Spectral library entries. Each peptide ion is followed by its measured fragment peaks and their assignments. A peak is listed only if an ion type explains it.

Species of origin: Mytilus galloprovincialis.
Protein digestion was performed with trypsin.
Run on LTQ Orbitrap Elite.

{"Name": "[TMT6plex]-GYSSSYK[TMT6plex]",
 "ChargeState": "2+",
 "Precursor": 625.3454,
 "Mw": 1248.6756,
 "mz": [136.076, 230.170, 259.197, 287.192, 376.276, 422.260, 450.255, 509.290, 537.287, 539.339, 683.355, 693.338, 711.349, 713.401, 800.436, 846.414, 874.412, 963.498, 1249.683],
 "intensity": [19, 100, 13, 35, 27, 26, 20, 14, 26, 18, 25, 6, 23, 13, 16, 16, 13, 5, 34],
 "ion": ["immonium Y", "whole tag", "a1", "b1", "y1", "a2", "b2", "a3", "b3", "y2", "a5", "b5-H2O", "b5", "y4", "y5", "a6", "b6", "y6", "precursor"]}
Conf.: near certain

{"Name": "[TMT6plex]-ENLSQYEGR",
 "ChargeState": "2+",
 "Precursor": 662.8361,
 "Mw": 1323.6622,
 "mz": [136.075, 158.092, 175.118, 215.113, 230.169, 232.139, 331.217, 359.212, 473.254, 558.343, 586.336, 635.276, 655.358, 673.369, 739.333, 773.433, 801.427, 966.459, 1324.663],
 "intensity": [67, 38, 56, 24, 100, 77, 36, 40, 73, 35, 53, 16, 39, 66, 26, 19, 58, 39, 53],
 "ion": ["immonium Y", "y1-NH3", "y1", "y2-NH3", "whole tag", "y2", "a1", "b1", "b2", "a3", "b3", "y5-NH3", "b4-H2O", "b4", "y6", "a5", "b5", "y8", "precursor"]}
Conf.: near certain

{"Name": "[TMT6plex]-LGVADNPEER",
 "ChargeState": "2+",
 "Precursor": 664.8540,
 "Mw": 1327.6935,
 "mz": [158.092, 175.119, 230.170, 287.135, 304.161, 315.259, 343.254, 356.146, 400.276, 471.350, 499.343, 513.230, 530.256, 570.381, 627.273, 644.299, 685.407, 771.458, 799.451, 986.455],
 "intensity": [26, 95, 100, 10, 45, 21, 19, 11, 29, 14, 29, 31, 27, 14, 23, 82, 70, 10, 50, 26],
 "ion": ["y1-NH3", "y1", "whole tag", "y2-NH3", "y2", "a1", "b1", "internal PEE", "b2", "a3", "b3", "y4-NH3", "y4", "b4", "y5-NH3", "y5", "b5", "a6", "b6", "y9"]}
Conf.: near certain

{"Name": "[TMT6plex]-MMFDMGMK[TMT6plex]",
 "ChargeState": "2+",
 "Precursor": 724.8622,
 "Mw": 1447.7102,
 "mz": [104.053, 120.081, 230.170, 333.216, 361.211, 376.276, 394.143, 464.256, 492.251, 507.316, 564.337, 611.324, 639.319, 695.377, 754.347, 810.404, 885.386, 942.408],
 "intensity": [3, 5, 100, 19, 31, 17, 4, 8, 18, 4, 9, 6, 6, 15, 38, 7, 5, 9],
 "ion": ["immonium M", "immonium F", "whole tag", "a1", "b1", "y1", "internal MFD", "a2", "b2", "y2", "y3", "a3", "b3", "y4", "b4", "y5", "b5", "b6"]}
Conf.: near certain

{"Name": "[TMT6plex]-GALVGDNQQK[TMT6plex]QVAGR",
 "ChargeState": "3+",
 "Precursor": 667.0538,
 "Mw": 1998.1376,
 "mz": [158.092, 175.119, 230.170, 232.140, 287.192, 303.177, 330.234, 358.229, 402.246, 443.318, 471.312, 530.304, 542.386, 570.381, 627.403, 742.429, 856.474, 1429.769, 1999.143],
 "intensity": [13, 35, 97, 13, 26, 19, 34, 61, 14, 23, 100, 12, 14, 46, 24, 76, 25, 32, 40],
 "ion": ["y1-NH3", "y1", "whole tag", "y2", "b1", "y3", "a2", "b2", "y4", "a3", "b3", "y5", "a4", "b4", "b5", "b6", "b7", "y11", "precursor"]}
Conf.: very likely

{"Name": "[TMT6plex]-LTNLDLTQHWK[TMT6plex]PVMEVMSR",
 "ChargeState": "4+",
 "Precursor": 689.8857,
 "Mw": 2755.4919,
 "mz": [101.071, 110.072, 175.120, 197.130, 230.172, 315.261, 343.256, 444.305, 457.214, 492.263, 544.347, 556.284, 558.349, 621.307, 643.439, 671.432, 752.348, 786.461, 899.544, 948.470, 982.583, 1000.594, 1128.654, 1305.734, 1491.799, 1628.872],
 "intensity": [6, 46, 10, 7, 62, 9, 15, 11, 10, 10, 9, 6, 55, 7, 7, 16, 12, 100, 13, 69, 8, 10, 9, 29, 33, 10],
 "ion": ["immonium Q", "immonium H", "y1", "internal PV", "whole tag", "a1", "b1", "b2", "internal PVME", "y4", "internal WK[TMT6plex]", "internal PVMEV", "b3", "y5", "a4", "b4", "y6", "b5", "b6", "y8", "b7-H2O", "b7", "b8", "y9", "y10", "y11"]}
Conf.: near certain